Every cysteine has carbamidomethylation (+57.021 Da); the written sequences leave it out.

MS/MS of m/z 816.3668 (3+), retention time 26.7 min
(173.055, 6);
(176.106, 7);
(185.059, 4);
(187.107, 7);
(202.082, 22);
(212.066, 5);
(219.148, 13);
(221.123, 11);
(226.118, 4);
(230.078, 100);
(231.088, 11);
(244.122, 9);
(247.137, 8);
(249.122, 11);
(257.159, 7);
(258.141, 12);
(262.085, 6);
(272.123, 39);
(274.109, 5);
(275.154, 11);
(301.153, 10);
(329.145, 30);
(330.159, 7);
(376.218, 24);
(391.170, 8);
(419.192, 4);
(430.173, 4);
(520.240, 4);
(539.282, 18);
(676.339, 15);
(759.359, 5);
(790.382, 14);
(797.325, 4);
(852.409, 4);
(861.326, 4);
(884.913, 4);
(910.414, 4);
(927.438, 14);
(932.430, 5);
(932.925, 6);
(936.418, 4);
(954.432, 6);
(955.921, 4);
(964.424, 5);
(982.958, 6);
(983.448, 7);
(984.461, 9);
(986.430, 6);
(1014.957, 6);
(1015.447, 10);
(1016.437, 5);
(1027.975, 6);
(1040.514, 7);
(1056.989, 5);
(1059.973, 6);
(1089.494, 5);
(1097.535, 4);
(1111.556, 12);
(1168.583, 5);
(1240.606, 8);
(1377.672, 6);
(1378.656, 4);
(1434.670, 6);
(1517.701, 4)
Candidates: none found
Precursor neutral mass: 2446.079 Da

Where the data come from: Origin (species): Mus musculus. enzyme=trypsin. The spectra were recorded on Q Exactive.